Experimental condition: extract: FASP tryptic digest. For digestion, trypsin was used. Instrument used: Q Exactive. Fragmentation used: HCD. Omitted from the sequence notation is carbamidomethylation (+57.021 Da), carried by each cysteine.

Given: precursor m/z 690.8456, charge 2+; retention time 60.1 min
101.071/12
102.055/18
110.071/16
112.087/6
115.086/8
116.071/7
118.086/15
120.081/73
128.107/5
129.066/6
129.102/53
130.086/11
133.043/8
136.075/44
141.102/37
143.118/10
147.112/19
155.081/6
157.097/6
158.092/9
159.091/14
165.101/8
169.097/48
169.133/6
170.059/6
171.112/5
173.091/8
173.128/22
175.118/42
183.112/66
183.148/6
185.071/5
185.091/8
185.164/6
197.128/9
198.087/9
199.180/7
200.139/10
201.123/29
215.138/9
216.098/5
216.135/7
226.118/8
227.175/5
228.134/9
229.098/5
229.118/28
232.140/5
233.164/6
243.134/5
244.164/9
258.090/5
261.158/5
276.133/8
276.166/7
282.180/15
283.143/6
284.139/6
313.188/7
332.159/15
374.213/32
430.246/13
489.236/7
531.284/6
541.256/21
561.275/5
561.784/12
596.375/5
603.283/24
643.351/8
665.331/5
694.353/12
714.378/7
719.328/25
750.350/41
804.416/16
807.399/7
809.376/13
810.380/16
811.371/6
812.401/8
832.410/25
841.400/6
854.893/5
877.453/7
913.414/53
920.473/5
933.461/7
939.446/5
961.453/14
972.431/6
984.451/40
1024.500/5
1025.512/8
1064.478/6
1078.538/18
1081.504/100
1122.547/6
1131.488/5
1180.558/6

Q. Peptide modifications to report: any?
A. No, nothing to report.

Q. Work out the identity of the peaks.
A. 101.071 [Imm-Q] | 112.087 [Imm-R-NH3] | 120.081 [Imm-F] | 136.075 [Imm-Y] | 141.102 [int. PA-CO] | 158.092 [y1-NH3] | 169.097 [int. PA] | 169.133 [int. VP-CO] | 173.128 [a2] | 175.118 [y1] | 183.112 [b2-H2O] | 197.128 [int. VP] | 201.123 [b2] | 282.180 [b3-H2O] | 332.159 [int. PAY] | 374.213 [y3] | 489.236 [y4] | 541.256 [y9++] | 603.283 [y5] | 750.350 [y6] | 913.414 [y7] | 984.451 [y8] | 1064.478 [y9-NH3] | 1081.504 [y9]

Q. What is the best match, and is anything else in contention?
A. VTVPAYFNDAQR [99%]